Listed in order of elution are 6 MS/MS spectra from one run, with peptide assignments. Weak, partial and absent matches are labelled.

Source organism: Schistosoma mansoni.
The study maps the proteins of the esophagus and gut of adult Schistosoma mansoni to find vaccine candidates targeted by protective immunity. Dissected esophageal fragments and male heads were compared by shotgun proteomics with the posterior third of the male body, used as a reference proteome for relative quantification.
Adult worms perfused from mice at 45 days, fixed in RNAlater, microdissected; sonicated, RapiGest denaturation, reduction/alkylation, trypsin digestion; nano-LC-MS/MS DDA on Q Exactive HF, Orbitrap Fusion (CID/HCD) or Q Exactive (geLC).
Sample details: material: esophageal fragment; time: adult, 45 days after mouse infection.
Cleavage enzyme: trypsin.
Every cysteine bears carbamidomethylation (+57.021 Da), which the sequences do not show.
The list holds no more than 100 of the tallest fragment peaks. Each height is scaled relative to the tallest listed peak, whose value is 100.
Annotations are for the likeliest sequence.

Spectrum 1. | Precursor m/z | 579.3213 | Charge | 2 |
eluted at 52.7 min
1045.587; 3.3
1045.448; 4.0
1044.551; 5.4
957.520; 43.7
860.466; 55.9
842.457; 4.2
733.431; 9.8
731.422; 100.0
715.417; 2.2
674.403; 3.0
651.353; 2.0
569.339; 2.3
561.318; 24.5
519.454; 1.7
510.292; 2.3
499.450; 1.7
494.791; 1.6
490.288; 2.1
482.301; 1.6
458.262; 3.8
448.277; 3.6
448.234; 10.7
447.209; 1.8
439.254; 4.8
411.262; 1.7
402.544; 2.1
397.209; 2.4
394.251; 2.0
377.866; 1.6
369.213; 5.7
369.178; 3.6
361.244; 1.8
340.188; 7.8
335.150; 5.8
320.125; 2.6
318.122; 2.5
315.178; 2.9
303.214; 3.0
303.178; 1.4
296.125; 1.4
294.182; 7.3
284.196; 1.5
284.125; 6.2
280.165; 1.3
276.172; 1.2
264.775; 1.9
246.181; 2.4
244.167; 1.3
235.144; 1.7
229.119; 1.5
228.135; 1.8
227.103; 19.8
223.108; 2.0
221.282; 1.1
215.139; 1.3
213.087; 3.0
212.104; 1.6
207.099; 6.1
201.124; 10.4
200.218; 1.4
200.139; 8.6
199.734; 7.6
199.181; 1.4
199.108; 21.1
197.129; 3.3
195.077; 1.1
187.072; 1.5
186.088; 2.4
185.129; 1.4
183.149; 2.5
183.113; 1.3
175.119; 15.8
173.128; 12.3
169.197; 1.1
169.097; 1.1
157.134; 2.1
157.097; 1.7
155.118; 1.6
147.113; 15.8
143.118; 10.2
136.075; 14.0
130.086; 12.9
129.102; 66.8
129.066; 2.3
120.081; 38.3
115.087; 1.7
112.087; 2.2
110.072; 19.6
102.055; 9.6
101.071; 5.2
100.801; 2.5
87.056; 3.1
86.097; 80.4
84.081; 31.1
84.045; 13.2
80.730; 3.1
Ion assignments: 175.12 y1+ +R, 335.15 y2+ +C, 448.23 y3+ +I, 561.32 y4+ +L, 674.40 y5+ +L, 731.42 y6+ +G, 860.47 y7+ +E, 957.52 y8+ +P, 1044.55 y9+ +S, 201.12 b2+ +IS, 318.12 y2-NH3+, 842.46 y7-H2O+, 183.11 b2-H2O+, 280.17 b3-H2O+, 173.13 a2+, 187.07 internal EG, 199.11 internal PE-CO, 227.10 internal PE, 284.13 internal PEG, 284.20 internal GLL, 397.21 internal PEGL, 510.29 internal PEGLL, 84.05 imm E-H2O, 86.10 imm L/I, 102.06 imm E, 112.09 imm R-NH3
Rank 1: ISPEGLLICR [0.99]
Backbone bonds with an ion: 9 of 9
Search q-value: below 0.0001
From protein: Putative zinc finger protein (G4VMH7)
Observed mass: 1156.628 Da
Order taken from the database: none

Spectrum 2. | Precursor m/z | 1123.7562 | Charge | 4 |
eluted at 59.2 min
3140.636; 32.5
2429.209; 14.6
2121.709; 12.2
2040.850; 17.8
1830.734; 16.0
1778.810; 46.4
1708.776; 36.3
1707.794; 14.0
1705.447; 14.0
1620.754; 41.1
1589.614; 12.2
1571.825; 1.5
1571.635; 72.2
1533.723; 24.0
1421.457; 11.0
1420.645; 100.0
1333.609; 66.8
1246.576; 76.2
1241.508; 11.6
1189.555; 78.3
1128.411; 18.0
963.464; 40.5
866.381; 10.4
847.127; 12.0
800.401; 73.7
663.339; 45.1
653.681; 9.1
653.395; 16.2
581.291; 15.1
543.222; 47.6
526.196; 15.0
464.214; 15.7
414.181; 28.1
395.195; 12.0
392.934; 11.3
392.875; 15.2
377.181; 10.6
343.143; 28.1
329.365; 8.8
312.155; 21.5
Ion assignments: 663.34 y6+, 800.40 y7+ +H, 963.46 y8+ +Y, 1189.56 y10+ +PE, 1246.58 y11+ +G, 1333.61 y12+ +S, 1420.65 y13+ +S, 1533.72 y14+ +I, 1620.75 y15+ +S, 1707.79 y16+ +S, 1778.81 y17+ +A, 312.16 b3-NH3+, 2040.85 b17-H2O+, 343.14 internal PMN, 414.18 internal PMNA, 543.22 internal PMNAE
Rank 1: QVTTCVESWEHENTDELPMNAELASSISSGPEYHNSSLSR [0.90]
Backbone bonds with an ion: 11 of 39
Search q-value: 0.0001
Observed mass: 4490.996 Da
Order taken from the database: Q1-L23, P31-E32, N35-R40

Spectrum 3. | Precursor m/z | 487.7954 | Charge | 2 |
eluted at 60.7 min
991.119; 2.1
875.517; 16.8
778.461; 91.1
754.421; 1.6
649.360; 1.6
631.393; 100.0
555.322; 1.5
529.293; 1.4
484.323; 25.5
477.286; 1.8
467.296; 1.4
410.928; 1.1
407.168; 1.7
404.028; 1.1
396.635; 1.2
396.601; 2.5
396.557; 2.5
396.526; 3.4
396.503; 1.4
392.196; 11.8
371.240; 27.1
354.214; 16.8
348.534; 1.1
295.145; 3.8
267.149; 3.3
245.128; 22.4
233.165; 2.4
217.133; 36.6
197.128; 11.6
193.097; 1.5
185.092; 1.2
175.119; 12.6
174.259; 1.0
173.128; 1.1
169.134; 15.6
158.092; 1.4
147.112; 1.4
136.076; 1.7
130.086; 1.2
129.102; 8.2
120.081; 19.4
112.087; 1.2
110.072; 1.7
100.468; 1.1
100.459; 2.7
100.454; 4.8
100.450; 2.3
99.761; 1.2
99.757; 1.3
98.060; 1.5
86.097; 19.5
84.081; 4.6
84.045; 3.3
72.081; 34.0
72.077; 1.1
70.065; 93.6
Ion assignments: 175.12 y1+ +R, 371.24 y3+ +PV, 484.32 y4+ +I, 631.39 y5+ +F, 778.46 y6+ +F, 875.52 y7+ +P, 197.13 b2+ +VP, 158.09 y1-NH3+, 354.21 y3-NH3+, 467.30 y4-NH3+, 169.13 a2+, 217.13 internal PF-CO, 245.13 internal PF, 267.15 internal FF-CO, 295.15 internal FF, 392.20 internal PFF, 70.07 imm P, 72.08 imm V, 86.10 imm L/I, 112.09 imm R-NH3, 120.08 imm F
Rank 1: VPFFIPVR [0.99]
Backbone bonds with an ion: 6 of 7
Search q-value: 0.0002
From protein: Putative rna and export factor binding protein (A0A3Q0KGX3)
Observed mass: 973.576 Da
Order taken from the database: P6-V7

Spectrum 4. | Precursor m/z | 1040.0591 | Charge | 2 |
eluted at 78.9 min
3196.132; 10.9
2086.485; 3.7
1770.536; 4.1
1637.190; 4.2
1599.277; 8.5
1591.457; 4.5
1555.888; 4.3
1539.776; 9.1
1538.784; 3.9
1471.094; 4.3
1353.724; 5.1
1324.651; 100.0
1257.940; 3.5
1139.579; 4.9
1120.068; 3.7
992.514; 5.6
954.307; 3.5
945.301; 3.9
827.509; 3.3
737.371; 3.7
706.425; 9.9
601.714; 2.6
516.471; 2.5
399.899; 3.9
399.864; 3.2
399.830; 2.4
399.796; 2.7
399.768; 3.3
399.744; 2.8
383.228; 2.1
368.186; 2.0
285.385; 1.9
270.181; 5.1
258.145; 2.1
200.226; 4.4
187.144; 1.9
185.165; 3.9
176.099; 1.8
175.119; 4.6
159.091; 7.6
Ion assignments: 175.12 y1+ +R, 706.43 y6+, 1324.65 y11+, 1538.78 y13+ +TL, 270.18 b3+ +LVG, 185.17 a2+, 258.15 internal GLS, 383.23 internal ATLP
Rank 1: LVGLSATLPNYEDVATFLR [0.90]
Backbone bonds with an ion: 5 of 18
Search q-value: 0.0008
From protein: U5 small nuclear ribonucleoprotein 200 kDa helicase (A0A3Q0KK47)
Observed mass: 2078.104 Da
Order taken from the database: L1-G3, L4-A6, T7-L8, P9-D13, V14-L18

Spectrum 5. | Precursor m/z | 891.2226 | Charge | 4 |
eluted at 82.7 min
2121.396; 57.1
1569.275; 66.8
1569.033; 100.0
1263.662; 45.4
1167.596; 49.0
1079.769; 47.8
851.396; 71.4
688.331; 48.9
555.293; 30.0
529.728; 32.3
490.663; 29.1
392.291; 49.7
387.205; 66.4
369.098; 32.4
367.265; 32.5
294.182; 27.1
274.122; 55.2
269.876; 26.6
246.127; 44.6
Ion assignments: 294.18 y2+ +FK, 688.33 y6+, 851.40 y7+ +Y, 274.12 b2+ +CI, 387.21 b3+ +I, 246.13 a2+
Rank 1: CIIVVSVPIPVDIELRDDLPPIQEYGSSYFK [0.60]
Observed mass: 3560.861 Da

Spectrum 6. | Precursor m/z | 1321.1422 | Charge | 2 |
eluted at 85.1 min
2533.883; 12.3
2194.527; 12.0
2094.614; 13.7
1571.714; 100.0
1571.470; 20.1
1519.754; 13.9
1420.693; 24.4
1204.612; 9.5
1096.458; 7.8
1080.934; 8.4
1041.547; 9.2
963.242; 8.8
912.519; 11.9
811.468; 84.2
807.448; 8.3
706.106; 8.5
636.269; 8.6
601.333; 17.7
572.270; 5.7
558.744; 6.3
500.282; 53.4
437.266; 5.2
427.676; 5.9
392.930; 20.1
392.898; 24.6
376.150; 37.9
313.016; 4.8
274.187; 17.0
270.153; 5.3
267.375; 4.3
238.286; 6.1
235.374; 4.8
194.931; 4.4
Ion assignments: 274.19 y2+ +VR, 500.28 y4+ +PE, 601.33 y5+ +T, 811.47 y7+ +PI, 912.52 y8+ +T, 1041.55 y9+ +E, 1204.61 y10+ +Y, 1420.69 y12+ +TD, 1519.75 y13+ +V, 376.15 internal PYD, 636.27 internal PYDLM(+15.99)
Rank 1: (-17.03)-QVYIPYDLM(+15.99)VTDYETPITPEVR [0.90]
Backbone bonds with an ion: 9 of 21
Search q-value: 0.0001
Observed mass: 2640.270 Da
Order taken from the database: Q1-M9, T11-D12, P16-I17, P19-E20, V21-R22